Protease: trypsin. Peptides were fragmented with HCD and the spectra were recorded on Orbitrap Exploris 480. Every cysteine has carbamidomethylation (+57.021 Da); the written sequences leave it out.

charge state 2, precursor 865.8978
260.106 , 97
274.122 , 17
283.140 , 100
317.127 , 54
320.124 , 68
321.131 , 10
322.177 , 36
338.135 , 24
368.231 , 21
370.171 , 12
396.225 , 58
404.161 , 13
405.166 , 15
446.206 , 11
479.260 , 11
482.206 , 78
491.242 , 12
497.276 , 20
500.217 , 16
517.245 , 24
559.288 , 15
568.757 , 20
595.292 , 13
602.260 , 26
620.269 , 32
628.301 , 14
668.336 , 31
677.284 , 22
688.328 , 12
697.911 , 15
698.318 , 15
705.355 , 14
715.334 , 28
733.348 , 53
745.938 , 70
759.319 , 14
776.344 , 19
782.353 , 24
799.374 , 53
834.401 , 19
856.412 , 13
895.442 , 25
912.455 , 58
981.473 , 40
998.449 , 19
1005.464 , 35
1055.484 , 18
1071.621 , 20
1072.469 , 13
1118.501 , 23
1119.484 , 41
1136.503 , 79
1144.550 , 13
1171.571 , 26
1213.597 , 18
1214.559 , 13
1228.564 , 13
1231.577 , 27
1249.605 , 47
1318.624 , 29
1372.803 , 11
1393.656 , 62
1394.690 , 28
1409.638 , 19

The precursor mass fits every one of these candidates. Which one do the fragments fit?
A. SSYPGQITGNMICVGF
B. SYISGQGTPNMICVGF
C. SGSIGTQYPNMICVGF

Answer: A
How many b and y ions does each candidate match? 13 for A, 7 for B and 8 for C.

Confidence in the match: 0.99
Fragment matches: 322.177 (y3 +VGF) | 482.206 (y4 +C) | 595.292 (y5 +I) | 998.449 (y9) | 1393.656 (y13) | 338.135 (b3 +SSY) | 620.269 (b6 +PGQ) | 733.348 (b7 +I) | 834.401 (b8 +T) | 1005.464 (b10 +GN) | 1136.503 (b11 +M) | 1249.605 (b12 +I) | 1409.638 (b13 +C) | 320.124 (b3-H2O) | 602.260 (b6-H2O) | 715.334 (b7-H2O) | 1118.501 (b11-H2O) | 1119.484 (b11-NH3) | 1231.577 (b12-H2O) | 705.355 (a7) | 283.140 (int. PGQ) | 317.127 (int. CVG) | 396.225 (int. PGQI) | 404.161 (int. TGNM) | 405.166 (int. MIC) | 446.206 (int. YPGQ) | 497.276 (int. PGQIT)